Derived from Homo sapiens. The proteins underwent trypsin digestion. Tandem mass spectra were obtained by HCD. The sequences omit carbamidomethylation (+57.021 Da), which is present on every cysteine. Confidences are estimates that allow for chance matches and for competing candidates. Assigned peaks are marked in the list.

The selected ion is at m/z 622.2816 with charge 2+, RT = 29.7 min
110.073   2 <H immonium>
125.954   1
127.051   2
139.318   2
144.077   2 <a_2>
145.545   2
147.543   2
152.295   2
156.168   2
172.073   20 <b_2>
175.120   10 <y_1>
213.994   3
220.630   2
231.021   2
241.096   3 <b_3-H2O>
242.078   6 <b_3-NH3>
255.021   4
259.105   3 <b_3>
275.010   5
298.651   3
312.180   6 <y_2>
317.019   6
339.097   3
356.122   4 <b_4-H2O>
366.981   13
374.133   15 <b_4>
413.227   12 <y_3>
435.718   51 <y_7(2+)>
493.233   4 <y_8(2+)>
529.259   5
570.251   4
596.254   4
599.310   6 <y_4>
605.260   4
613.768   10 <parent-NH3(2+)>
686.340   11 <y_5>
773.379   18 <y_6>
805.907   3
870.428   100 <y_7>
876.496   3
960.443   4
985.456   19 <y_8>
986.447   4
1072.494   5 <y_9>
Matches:
1. NGSDPSSWTHR (very strong)
Modified residues: none | Monoisotopic mass: 1242.5378 Da | Explained intensity: 78% | Backbone bonds with an ion: 9 of 10 | From protein: Ran-binding protein 3-like (RANBP3L, Q86VV4) | Order not fixed by the main ion series: N1-G2